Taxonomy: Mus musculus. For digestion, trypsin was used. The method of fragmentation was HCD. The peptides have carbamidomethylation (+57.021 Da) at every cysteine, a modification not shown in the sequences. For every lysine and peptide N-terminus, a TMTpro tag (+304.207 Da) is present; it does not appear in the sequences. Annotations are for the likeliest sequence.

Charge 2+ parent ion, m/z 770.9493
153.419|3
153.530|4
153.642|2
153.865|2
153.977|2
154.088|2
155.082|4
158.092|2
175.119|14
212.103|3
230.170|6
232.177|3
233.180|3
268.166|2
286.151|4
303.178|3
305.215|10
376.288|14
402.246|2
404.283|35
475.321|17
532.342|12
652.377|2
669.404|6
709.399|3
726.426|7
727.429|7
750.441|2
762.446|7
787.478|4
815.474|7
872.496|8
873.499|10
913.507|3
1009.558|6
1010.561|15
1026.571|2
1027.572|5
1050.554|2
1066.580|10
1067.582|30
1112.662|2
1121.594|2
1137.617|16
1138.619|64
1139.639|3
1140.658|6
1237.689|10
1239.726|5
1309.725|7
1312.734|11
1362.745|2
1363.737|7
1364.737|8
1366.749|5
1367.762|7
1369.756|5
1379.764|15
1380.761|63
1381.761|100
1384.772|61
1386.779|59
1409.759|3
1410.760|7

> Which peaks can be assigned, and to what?
y1 at 175.119, y2 at 303.178, y3 at 402.246, y6 at 669.404, y7 at 726.426, y9 at 1009.558, y10 at 1066.580, y11 at 1137.617, b1 at 404.283, b2 at 475.321, b3 at 532.342, b5 at 815.474, b6 at 872.496, b8 at 1026.571, y1-17 at 158.092, y2-17 at 286.151, y6-17 at 652.377, y7-17 at 709.399, a1 at 376.288, a5 at 787.478, internal GPG at 212.103, internal PGL at 268.166, tag ion at 305.215

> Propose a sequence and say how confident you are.
VAGPWGPGLVQR
Assignment confidence: 0.99

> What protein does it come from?
(Lyso)-N-acylphosphatidylethanolamine lipase (Abhd4, Q8VD66), residues 209 to 220.

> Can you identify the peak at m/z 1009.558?
That peak, m/z 1009.558, is y9: the last 9 residues (PWGPGLVQR), charge 1+.